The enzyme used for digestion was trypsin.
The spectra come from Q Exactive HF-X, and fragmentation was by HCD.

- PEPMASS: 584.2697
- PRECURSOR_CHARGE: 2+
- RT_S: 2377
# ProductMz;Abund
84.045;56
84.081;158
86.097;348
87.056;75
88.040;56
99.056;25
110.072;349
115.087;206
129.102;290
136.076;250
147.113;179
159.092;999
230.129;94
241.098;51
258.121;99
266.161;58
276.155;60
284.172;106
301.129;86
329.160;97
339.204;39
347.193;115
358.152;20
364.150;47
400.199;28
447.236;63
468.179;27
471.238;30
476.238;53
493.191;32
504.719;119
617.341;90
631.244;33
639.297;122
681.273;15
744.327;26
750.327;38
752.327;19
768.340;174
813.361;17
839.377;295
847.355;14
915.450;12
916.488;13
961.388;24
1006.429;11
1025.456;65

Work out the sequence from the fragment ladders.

Precursor: m/z 584.2697; charge: 2+; neutral mass: 1166.525 Da.

y series from the C-terminal end, starting value H2O + H+ (19.018):
y1 147.113: +128.095 = K
y2 276.155: +129.042 = E
y3 347.193: +71.038 = A
y4 476.238: +129.045 = E
y5 639.297: +163.059 = Y
y6 768.340: +129.043 = E
y7 839.377: +71.037 = A
y8 1025.456: +186.079 = W
Gap from the last y ion to MH+: 142.08 = perhaps A + A

b ladder as read from the N-terminus, with a proton (1.007) as the base:
b 329.160: +328.153 = an unassigned stretch
b 400.199: +71.039 = A

From these steps alone: [142.08]WAEYEAEK.

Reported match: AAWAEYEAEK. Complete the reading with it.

142.08: AA, 142.074 by calculation
The whole peptide comes to 1166.524 Da, against 1166.525 measured.

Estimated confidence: 0.99
Identified fragments: 147.11 -> y1; 276.16 -> y2; 347.19 -> y3; 476.24 -> y4; 639.30 -> y5; 768.34 -> y6; 839.38 -> y7; 1025.46 -> y8; 329.16 -> b3; 400.20 -> b4; 129.10 -> y1-H2O; 750.33 -> y6-H2O; 504.72 -> y8-NH3++; 115.09 -> a2; 230.13 -> int AW-CO; 258.12 -> int AW; 364.15 -> int AEY; 493.19 -> int AEYE; 84.05 -> immonium E-H2O; 84.08 -> immonium K-NH3; 136.08 -> immonium Y; 159.09 -> immonium W